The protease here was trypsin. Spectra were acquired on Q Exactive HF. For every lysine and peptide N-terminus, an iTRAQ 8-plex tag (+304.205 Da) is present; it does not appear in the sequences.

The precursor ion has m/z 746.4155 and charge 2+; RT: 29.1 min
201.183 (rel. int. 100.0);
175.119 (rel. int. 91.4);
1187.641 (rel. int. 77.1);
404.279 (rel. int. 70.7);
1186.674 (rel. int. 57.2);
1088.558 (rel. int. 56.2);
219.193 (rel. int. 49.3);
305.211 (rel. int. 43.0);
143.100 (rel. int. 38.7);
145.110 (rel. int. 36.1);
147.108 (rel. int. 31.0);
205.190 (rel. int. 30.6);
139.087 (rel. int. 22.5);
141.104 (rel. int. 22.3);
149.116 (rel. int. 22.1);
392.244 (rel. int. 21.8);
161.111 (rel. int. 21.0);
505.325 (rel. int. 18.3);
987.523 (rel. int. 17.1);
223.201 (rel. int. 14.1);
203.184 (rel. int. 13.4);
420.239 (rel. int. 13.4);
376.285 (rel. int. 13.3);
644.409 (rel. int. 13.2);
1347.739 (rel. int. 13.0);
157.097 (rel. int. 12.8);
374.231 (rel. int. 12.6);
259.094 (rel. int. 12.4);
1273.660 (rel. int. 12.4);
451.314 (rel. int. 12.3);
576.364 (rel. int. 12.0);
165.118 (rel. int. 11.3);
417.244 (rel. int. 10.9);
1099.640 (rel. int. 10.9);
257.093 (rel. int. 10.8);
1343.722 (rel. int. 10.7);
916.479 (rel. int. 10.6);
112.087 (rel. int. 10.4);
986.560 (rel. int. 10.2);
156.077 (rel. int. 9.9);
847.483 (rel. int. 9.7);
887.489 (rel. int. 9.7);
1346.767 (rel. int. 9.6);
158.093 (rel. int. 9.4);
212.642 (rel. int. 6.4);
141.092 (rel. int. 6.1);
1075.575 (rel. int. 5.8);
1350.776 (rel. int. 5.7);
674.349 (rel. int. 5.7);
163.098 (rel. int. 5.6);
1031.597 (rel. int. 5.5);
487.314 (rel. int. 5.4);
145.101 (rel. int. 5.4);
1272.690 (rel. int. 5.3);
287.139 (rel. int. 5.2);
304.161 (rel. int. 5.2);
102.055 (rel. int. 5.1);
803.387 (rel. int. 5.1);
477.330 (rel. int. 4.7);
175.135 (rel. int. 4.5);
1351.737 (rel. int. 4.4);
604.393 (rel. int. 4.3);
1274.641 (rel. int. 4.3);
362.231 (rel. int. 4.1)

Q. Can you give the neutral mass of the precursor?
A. Result 1490.816 Da; calc: (m/z − 1.00728) × 2.

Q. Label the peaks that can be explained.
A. {"102.055": "imm(E)", "112.087": "imm(R-NH3)", "158.093": "y1-NH3", "175.119": "y1", "287.139": "y2-NH3", "304.161": "y2", "305.211": "tag ion", "376.285": "a1", "404.279": "b1", "417.244": "y3", "477.330": "a2", "487.314": "b2-H2O", "505.325": "b2", "576.364": "b3", "674.349": "y5", "803.387": "y6", "916.479": "y7", "987.523": "y8", "1075.575": "b7", "1088.558": "y9"}

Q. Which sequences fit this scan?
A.
  VTALEQEIER: 99%

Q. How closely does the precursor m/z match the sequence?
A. The calculated m/z equals 746.4196; accordingly, the error equals -5.5 ppm.

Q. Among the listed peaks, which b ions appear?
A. b1, b2, b3 and b7.